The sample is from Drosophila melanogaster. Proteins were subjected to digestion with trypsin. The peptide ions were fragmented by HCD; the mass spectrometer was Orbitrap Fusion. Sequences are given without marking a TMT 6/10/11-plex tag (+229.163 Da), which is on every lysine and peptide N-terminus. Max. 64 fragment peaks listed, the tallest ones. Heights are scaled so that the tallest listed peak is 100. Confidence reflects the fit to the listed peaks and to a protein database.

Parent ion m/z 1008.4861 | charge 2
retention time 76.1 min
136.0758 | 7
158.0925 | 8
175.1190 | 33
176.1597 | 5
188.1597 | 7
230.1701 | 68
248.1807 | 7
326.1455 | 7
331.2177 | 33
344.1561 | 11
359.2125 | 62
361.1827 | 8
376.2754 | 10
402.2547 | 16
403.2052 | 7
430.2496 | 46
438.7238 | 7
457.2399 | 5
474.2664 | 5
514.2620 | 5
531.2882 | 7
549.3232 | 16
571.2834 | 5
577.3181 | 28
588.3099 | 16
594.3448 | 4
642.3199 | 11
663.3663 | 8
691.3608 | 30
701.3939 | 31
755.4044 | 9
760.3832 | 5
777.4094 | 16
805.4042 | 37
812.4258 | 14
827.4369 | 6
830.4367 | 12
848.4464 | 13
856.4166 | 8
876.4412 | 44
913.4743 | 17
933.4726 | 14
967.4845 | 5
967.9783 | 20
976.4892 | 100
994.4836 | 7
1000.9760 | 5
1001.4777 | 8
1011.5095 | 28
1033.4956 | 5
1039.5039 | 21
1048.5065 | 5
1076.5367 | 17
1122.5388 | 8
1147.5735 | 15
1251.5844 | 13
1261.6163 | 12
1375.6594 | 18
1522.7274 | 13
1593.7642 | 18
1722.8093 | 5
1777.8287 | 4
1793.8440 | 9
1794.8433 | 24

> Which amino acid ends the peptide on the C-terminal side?
Arginine (R).

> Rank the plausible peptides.
EAFNNAYM(+15.99)ELGGLGER
ID confidence: 99%

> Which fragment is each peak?
| m/z | ion |
|---|---|
| 136.0758 | imm. Y |
| 158.0925 | y1-NH3 |
| 175.1190 | y1 |
| 230.1701 | intact tag |
| 331.2177 | a1 |
| 344.1561 | y3-NH3 |
| 359.2125 | b1 |
| 361.1827 | y3 |
| 402.2547 | a2 |
| 430.2496 | b2 |
| 457.2399 | y4-NH3 |
| 474.2664 | y4 |
| 514.2620 | y5-NH3 |
| 531.2882 | y5 |
| 549.3232 | a3 |
| 571.2834 | y6-NH3 |
| 577.3181 | b3 |
| 588.3099 | y6 |
| 663.3663 | a4 |
| 691.3608 | b4 |
| 701.3939 | y7 |
| 777.4094 | a5 |
| 805.4042 | b5 |
| 812.4258 | y8-H2O |
| 830.4367 | y8 |
| 848.4464 | a6 |
| 876.4412 | b6 |
| 913.4743 | y9-CH4SO |
| 976.4892 | parent-CH4SO^2+ |
| 1011.5095 | a7 |
| 1039.5039 | b7 |
| 1076.5367 | y10-CH4SO |
| 1122.5388 | b8-CH4SO |
| 1147.5735 | y11-CH4SO |
| 1251.5844 | b9-CH4SO |
| 1261.6163 | y12-CH4SO |
| 1375.6594 | y13-CH4SO |
| 1522.7274 | y14-CH4SO |
| 1593.7642 | y15-CH4SO |

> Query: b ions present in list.
b1, b2, b3, b4, b5, b6 and b7.

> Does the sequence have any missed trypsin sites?
Missed cleavages: none.

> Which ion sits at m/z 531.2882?
The signal at m/z 531.2882 corresponds to y5, namely the last 5 residues (GLGER), charge 1+.